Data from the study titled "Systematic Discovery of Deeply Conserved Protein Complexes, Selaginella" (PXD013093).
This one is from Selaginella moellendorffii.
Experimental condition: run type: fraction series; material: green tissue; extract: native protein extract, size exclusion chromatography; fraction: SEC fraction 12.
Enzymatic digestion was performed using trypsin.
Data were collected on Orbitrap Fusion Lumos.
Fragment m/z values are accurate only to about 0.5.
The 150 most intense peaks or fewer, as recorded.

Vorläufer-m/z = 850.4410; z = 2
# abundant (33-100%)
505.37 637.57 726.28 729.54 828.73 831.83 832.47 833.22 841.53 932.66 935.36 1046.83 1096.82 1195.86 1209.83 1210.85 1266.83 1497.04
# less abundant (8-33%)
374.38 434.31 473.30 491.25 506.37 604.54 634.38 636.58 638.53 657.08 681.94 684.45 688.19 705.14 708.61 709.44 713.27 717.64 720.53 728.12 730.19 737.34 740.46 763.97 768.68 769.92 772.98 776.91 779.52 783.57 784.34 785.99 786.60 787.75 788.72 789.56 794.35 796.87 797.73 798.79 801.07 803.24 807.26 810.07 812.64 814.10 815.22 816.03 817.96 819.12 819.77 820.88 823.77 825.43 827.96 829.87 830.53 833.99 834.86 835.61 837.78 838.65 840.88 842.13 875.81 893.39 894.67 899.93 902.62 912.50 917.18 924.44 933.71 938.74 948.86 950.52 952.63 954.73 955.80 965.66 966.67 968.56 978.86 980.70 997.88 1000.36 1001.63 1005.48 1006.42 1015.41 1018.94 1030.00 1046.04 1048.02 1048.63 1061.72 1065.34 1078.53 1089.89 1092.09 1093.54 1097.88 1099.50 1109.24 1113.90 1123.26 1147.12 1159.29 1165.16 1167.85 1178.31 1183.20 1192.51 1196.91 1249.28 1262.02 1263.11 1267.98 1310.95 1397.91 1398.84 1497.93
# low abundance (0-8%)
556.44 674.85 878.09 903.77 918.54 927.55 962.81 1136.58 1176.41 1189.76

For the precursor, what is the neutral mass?
Result 1698.867 Da; calc: (m/z − 1.00728) × 2.

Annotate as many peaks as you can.
434.31 y4, 505.37 y5 +A, 604.54 y6 +V, 717.64 y7 +L, 875.81 y9 +SA, 932.66 y10 +G, 1046.83 y11 +N, 1209.83 y12 +Y, 1310.95 y13 +T, 729.54 y14++ +F, 768.68 b6, 825.43 b7 +G, 912.50 b8 +S, 1096.82 b10 +AL, 1195.86 b11 +V, 1266.83 b12 +A, 1397.91 b13 +M, 1497.04 b14 +V, 636.58 b5-H2O, 894.67 b8-H2O, 965.66 b9-H2O, 841.53 p-H2O++, 933.71 y10 13C, 1048.02 y11 13C, 1097.88 b10 13C, 1196.91 b11 13C, 1267.98 b12 13C, 1398.84 b13 13C, 1497.93 b14 13C

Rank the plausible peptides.
* [Acetyl]-SIFTYNGSALVAMVGK (99%)

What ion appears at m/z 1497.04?
The identity of the m/z 1497.04 peak is b14: the first 14 residues (SIFTYNGSALVAMV), charge 1+.

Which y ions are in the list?
y4, y5, y6, y7, y9, y10, y11, y12, y13 and y14.

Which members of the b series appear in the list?
b6, b7, b8, b10, b11, b12, b13 and b14.